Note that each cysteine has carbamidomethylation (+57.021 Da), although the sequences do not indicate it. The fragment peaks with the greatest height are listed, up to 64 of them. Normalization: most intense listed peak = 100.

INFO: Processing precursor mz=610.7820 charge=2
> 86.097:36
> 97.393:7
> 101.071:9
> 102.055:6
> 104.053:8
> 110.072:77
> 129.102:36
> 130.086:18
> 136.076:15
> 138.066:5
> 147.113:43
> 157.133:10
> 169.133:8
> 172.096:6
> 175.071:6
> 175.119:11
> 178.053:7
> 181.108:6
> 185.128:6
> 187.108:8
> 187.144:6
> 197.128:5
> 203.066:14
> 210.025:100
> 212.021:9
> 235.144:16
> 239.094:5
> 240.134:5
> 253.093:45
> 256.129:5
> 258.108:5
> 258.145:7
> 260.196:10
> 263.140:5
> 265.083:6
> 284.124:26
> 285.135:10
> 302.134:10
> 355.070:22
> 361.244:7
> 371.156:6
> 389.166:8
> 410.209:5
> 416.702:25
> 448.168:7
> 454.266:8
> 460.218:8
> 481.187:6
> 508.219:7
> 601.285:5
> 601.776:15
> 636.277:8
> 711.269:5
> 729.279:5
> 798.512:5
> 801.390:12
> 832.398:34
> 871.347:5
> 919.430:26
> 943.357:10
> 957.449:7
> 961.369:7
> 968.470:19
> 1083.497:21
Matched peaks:
147.113 → y1 +K
260.196 → y2 +I
361.244 → y3 +T
968.470 → y9
1083.497 → y10 +D
253.093 → b2 +HD
729.279 → b7
961.369 → b9 +MT
481.187 → b9^2
129.102 → y1-H2O
130.086 → y1-NH3
711.269 → b7-H2O
943.357 → b9-H2O
601.776 → precursor-H2O^2
86.097 → imm(L/I)
104.053 → imm(M)
110.072 → imm(H)
Putative IDs:
* HDSSTNSMTIK [99%]
Formula: C48H81N15O20S | Share of listed intensity explained: 40% | Backbone bonds with an ion: 6 of 10 | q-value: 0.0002 | Protein match: Glucosidase II subunit alpha (PLOB_00041406, A0ABN8PC39) | Location: 758-768 | Species: Porites lobata

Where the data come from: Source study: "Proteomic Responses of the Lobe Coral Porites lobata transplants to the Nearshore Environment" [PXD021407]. The biological source of the sample is Porites lobata. Experimental condition: material: coral fragment; extract: host S9 post-mitochondrial protein fraction, tryptic digest. The digestion used trypsin. The fragmentation method was HCD, and the measurements were made on Q Exactive.